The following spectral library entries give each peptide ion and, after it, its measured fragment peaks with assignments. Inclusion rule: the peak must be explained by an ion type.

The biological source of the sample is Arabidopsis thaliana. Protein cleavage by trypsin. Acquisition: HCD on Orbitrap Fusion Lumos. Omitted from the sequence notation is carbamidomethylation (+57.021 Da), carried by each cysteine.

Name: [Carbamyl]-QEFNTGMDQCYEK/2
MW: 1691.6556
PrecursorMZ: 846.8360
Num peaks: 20
144.077 31 a1
147.113 22 y1
172.072 100 b1
258.145 14 y2-H2O
276.158 15 y2
284.089 40 b2-NH3
301.115 65 b2
439.221 20 y3
599.250 40 y4
710.283 26 y5-NH3
727.309 34 y5
842.337 45 y6
973.378 21 y7
1030.398 73 y8
1131.448 43 y9
1227.479 11 y10-H2O
1228.465 28 y10-NH3
1245.488 36 y10
1392.551 20 y11
1521.603 17 y12
Estimated probability: 90%